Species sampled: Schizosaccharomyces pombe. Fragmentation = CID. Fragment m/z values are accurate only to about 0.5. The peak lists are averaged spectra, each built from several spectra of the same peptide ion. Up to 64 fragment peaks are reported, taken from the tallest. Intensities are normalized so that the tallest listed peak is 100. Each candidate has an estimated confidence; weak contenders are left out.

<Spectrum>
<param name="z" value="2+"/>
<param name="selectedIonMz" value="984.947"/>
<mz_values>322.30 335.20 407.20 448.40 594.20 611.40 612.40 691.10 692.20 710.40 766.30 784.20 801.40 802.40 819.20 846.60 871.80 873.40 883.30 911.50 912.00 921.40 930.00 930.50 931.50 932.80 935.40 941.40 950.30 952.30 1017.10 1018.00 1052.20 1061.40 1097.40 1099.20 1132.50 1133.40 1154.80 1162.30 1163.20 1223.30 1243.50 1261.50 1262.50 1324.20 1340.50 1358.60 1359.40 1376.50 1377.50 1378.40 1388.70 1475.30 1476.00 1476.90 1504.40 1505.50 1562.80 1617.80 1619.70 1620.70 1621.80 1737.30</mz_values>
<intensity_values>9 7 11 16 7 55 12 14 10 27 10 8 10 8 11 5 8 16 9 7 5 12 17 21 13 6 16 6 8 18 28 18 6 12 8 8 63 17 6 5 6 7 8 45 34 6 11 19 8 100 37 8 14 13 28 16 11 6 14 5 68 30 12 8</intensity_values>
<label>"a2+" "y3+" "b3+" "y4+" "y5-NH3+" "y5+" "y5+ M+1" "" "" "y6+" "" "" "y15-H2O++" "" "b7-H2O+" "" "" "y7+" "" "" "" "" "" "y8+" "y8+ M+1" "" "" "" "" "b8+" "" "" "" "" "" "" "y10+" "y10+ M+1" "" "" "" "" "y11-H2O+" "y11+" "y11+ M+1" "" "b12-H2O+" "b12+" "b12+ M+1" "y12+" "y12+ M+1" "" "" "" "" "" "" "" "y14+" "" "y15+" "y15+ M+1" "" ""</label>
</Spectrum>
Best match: WYGSVDEDSGYVYLTSK
How sure: high
Mods: none; Elemental formula: C90H125N19O31; Bond coverage: 12 of 16; Source protein: L-type lectin-like domain-containing protein C4F6.05c (SPBC4F6.05c, O42707); Stretches of unproven order: W1-Y2, S4-V5, T15-K17